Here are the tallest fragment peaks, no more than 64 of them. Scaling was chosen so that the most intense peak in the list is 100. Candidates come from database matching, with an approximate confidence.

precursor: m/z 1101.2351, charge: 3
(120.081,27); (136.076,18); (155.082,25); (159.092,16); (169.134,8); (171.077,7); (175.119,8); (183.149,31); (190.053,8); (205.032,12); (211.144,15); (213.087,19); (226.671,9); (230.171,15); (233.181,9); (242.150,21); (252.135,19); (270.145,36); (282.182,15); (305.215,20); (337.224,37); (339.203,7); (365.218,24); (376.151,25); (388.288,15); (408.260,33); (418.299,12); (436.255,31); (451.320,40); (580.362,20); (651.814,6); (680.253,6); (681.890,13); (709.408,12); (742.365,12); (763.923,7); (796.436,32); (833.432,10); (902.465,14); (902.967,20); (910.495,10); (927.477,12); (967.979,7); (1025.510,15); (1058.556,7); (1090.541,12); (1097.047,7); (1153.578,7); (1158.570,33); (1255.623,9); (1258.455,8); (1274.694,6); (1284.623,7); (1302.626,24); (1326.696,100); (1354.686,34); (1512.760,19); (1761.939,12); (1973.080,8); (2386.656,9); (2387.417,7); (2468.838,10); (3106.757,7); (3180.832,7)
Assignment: [Acetyl]-AGVFPYRGPGNPVPGPLAPLPDYMSEEK[TMTpro]
Assignment confidence: confident, 99%
Modified residues: acetylation on the N-terminus and a TMTpro tag on K28
Elemental formula: C146[13C]7H230N34[15N]2O43S
Backbone bonds with an ion: 14 of 27
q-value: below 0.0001
Protein: Pre-mRNA-processing-splicing factor 8 (PRPF8, Q6P2Q9)
Residues: 2-29
Taxon: Homo sapiens
Measured neutral mass: 3300.683 Da
Peak identities:
| m/z | ion |
|---|---|
| 120.081 | imm F |
| 136.076 | imm Y |
| 171.077 | b2 |
| 242.150 | a3 |
| 252.135 | b3-H2O |
| 270.145 | b3 |
| 282.182 | internal PLA |
| 305.215 | whole tag |
| 339.203 | internal GPLA |
| 365.218 | internal PGPL |
| 376.151 | internal PDY |
| 436.255 | internal PGPLA |
| 451.320 | y1 |
| 580.362 | y2 |
| 651.814 | y8(2+) |
| 709.408 | y3 |
| 796.436 | y4 |
| 833.432 | b7 |
| 927.477 | y5 |
| 1090.541 | y6 |
| 1158.570 | b11 |
| 1255.623 | b12 |
| 1284.623 | y8-H2O |
| 1302.626 | y8 |
| 1326.696 | a13 |
| 1354.686 | b13 |
| 1512.760 | y10 |

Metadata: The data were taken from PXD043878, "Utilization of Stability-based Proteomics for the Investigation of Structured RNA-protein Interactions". The biological source of the sample is Homo sapiens. Experimental condition: strain: LNCaP; material: nuclear lysate. Proteins were cut into peptides with trypsin. Instrument: Orbitrap Exploris 480; fragmentation: HCD.